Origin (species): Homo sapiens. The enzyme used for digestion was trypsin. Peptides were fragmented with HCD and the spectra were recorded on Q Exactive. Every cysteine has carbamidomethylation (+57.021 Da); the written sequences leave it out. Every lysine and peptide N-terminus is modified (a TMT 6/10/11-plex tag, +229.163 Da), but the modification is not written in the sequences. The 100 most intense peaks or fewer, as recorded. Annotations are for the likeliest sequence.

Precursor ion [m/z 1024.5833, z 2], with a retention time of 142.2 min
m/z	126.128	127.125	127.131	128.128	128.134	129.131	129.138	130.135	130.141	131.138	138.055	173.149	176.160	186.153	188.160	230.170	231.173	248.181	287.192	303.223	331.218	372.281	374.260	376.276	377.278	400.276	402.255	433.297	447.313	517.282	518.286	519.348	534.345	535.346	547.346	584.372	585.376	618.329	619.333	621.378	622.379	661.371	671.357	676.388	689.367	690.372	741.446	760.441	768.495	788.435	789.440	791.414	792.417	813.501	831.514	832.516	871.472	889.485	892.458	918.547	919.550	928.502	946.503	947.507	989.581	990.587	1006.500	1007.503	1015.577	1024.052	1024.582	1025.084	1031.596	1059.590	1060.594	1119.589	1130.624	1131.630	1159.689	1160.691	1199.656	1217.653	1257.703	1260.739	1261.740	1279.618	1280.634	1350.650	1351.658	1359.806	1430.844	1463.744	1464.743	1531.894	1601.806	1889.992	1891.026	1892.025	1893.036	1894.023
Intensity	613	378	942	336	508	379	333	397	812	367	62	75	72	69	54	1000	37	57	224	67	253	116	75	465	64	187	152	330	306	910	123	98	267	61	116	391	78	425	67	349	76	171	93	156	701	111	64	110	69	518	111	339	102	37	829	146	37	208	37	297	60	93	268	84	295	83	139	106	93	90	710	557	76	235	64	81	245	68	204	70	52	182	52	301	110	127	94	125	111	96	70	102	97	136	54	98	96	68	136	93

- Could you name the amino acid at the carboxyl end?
  That is lysine (K).

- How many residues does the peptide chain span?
  The peptide is 17 residues long.

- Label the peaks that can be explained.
  126.128 is reporter ion, 127.125 is reporter ion, 127.131 is reporter ion, 128.128 is reporter ion, 128.134 is reporter ion, 129.131 is reporter ion, 129.138 is reporter ion, 130.135 is reporter ion, 130.141 is reporter ion, 131.138 is reporter ion, 230.170 is tag ion, 231.173 is tag ion+i, 303.223 is a1, 331.218 is b1, 374.260 is a2, 376.276 is y1, 377.278 is y1+i, 402.255 is b2, 433.297 is y2, 517.282 is b3, 518.286 is b3+i, 534.345 is y3, 535.346 is y3+i, 618.329 is b4, 619.333 is b4+i, 621.378 is y4, 622.379 is y4+i, 661.371 is a5, 671.357 is b5-H2O, 689.367 is b5, 690.372 is b5+i, 760.441 is a6, 788.435 is b6, 789.440 is b6+i, 813.501 is y6-H2O, 831.514 is y6, 832.516 is y6+i, 871.472 is b7-H2O, 889.485 is b7, 918.547 is y7, 919.550 is y7+i, 928.502 is b8-H2O, 946.503 is b8, 947.507 is b8+i, 989.581 is y8, 990.587 is y8+i, 1015.577 is precursor-H2O(2+), 1024.582 is precursor(2+), 1025.084 is precursor(2+)+i, 1031.596 is a9, 1059.590 is b9, 1060.594 is b9+i, 1130.624 is b10, 1131.630 is b10+i, 1159.689 is y10, 1160.691 is y10+i, 1199.656 is b11-H2O, 1217.653 is b11, 1260.739 is y11, 1261.740 is y11+i, 1359.806 is y12, 1430.844 is y13, 1531.894 is y14

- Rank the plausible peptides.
  TADTAVTGLASPLSTGK (0.99)

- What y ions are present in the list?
  y1, y2, y3, y4, y6, y7, y8, y10, y11, y12, y13 and y14.